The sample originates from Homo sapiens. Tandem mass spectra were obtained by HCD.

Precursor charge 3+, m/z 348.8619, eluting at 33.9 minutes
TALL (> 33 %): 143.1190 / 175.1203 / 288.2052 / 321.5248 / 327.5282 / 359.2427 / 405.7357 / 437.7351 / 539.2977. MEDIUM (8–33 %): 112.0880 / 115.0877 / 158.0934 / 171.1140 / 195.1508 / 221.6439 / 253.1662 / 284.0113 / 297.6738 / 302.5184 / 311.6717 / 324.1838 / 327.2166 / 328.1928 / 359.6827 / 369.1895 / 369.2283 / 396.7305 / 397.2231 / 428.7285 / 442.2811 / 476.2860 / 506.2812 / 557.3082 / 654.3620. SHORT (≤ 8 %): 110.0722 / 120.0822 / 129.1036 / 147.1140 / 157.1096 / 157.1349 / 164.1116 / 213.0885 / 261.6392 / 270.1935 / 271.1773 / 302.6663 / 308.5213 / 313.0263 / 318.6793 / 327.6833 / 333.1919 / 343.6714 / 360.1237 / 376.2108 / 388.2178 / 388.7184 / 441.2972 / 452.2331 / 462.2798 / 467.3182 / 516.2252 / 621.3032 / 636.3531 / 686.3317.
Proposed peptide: GLRPDM(ox)ALR [0.99]
Molecular formula: C43H77N15O13S; Calculated mass: 1043.5546 Da; Precursor error: +8.9 ppm; Matched intensity: 69%; Backbone bonds with an ion: 7 of 8; Protein match: Kelch-like protein 33 (KLHL33, A6NCF5); Position in protein: 218-226; Protein's organism: Homo sapiens; Observed mass: 1043.564 Da; Order taken from the database: G1-L2
Peak labels: [(112.0880, "Imm-R-NH3"), (143.1190, "a2"), (157.1096, "y1-H2O"), (158.0934, "y1-NH3"), (164.1116, "b3++"), (171.1140, "b2"), (175.1203, "y1"), (213.0885, "internal PD"), (261.6392, "b5-NH3++"), (270.1935, "y2-H2O"), (271.1773, "y2-NH3"), (288.2052, "y2"), (327.2166, "b3"), (327.5282, "p-CH4SO+++"), (327.6833, "y6-CH4SO++"), (343.6714, "b6++"), (359.2427, "y3"), (359.6827, "y6++"), (360.1237, "internal PDM(ox)"), (369.1895, "internal RPD"), (405.7357, "y7-CH4SO++"), (428.7285, "y7-H2O++"), (437.7351, "y7++"), (442.2811, "y4-CH4SO"), (506.2812, "y4"), (516.2252, "internal RPDM(ox)"), (539.2977, "b5"), (557.3082, "y5-CH4SO"), (621.3032, "y5"), (654.3620, "y6-CH4SO"), (686.3317, "b6")]